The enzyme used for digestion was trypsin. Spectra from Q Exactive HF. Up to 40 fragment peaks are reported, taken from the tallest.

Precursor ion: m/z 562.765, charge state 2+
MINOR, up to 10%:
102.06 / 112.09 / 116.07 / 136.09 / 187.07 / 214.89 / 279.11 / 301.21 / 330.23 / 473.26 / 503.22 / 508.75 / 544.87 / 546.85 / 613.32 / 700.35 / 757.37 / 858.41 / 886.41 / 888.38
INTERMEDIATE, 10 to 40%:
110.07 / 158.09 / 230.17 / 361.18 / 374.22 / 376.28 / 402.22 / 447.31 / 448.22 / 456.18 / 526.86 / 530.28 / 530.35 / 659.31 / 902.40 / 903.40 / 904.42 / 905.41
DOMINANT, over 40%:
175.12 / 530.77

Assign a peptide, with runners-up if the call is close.
[TMT6plex]-GDAGM[Oxidation]SGER (confidence 99%)

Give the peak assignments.
imm. E: 102.06
imm. R-NH3: 112.09
y1-NH3+: 158.09
y1+: 175.12
intact tag: 230.17
y3+: 361.18
a2+: 374.22
b2+: 402.22
y4+: 448.22
b3+: 473.26
b4+: 530.28
prec-CH4SO++: 530.77
b5-CH4SO+: 613.32
y7-CH4SO+: 659.31
b6-CH4SO+: 700.35
b7-CH4SO+: 757.37
b8-CH4SO+: 886.41